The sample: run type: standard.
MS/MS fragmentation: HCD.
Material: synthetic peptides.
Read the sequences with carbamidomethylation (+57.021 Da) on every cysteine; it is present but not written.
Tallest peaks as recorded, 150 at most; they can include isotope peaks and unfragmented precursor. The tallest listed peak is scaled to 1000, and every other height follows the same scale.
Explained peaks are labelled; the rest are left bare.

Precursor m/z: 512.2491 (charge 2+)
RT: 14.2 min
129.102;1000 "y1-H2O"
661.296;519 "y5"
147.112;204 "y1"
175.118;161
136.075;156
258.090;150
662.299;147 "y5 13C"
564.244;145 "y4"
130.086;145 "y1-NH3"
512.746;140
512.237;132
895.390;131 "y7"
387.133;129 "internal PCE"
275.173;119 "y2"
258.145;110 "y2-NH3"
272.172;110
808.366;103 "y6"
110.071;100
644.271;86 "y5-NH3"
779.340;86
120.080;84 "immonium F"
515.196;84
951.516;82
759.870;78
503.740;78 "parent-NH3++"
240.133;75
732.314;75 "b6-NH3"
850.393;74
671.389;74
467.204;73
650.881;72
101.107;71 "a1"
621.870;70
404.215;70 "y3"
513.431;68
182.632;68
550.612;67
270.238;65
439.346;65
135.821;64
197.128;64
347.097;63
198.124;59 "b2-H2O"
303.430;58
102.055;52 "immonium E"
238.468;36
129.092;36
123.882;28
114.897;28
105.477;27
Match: KSFPCEQK
Chance of being right: 99%
Other contenders: none
PTMs: only the fixed ones
Molecular formula: C44H70N12O14S
Precursor error: -1.8 ppm
Explained intensity: 58%
Bond coverage: 7 of 7
Precursor neutral mass: 1022.484 Da